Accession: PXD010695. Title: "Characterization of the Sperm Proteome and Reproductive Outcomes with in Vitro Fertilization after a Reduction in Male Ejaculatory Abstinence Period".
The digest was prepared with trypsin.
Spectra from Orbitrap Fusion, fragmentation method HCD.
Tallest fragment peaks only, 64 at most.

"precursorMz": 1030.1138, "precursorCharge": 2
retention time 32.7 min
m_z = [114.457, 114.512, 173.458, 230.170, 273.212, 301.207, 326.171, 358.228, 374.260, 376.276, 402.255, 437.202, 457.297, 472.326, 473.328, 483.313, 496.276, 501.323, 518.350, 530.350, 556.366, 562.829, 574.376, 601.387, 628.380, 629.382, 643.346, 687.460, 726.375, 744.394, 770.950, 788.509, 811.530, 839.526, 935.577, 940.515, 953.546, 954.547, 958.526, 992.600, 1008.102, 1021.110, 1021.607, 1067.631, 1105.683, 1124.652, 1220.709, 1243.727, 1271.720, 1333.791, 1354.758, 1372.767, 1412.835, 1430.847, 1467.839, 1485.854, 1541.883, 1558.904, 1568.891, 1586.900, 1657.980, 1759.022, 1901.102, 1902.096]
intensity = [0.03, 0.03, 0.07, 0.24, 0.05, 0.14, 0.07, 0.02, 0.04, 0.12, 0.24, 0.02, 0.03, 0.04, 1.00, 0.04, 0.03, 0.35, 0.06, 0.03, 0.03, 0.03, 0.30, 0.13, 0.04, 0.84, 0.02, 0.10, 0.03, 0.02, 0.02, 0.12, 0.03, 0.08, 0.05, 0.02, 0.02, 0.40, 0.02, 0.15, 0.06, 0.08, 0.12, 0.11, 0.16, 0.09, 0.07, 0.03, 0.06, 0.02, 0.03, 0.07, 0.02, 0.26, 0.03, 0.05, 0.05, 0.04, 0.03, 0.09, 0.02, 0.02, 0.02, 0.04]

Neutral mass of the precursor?
2058.213 Da; that is (m/z − 1.00728) times 2.

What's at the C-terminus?
It is lysine (K).

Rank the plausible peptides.
1. (+229.16)-ATVQPLDLGFTITPK(+229.16) (firm, 99%)

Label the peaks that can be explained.
- y2, 473.328
- b4, 629.382
- b7, 954.547
- b3, 501.323
- y3, 574.376
- y11, 1430.847
- tag ion, 230.170
- b2, 402.255
- y8, 1105.683
- y7, 992.600
- b1, 301.207
- a4, 601.387
- y5, 788.509
- p-NH3^2, 1021.607
- y1, 376.276
- b8, 1067.631
- y4, 687.460
- b9, 1124.652
- b13, 1586.900
- p-H2O^2, 1021.110
- b6, 839.526
- internal-PLD, 326.171
- y9, 1220.709
- b11, 1372.767
- b10, 1271.720
- a1, 273.212
- y6, 935.577
- b12, 1485.854
- y12-NH3, 1541.883
- y12, 1558.904
- b3-H2O, 483.313
- a2, 374.260
- b12-H2O, 1467.839
- y3-H2O, 556.366
- b11-H2O, 1354.758
- b13-H2O, 1568.891
- a6, 811.530
- a10, 1243.727
- internal-PLDLG, 496.276
- y12-H2O^2, 770.950
- y14, 1759.022
- internal-PLDLGF, 643.346
- y10, 1333.791
- y11-H2O, 1412.835
- y13, 1657.980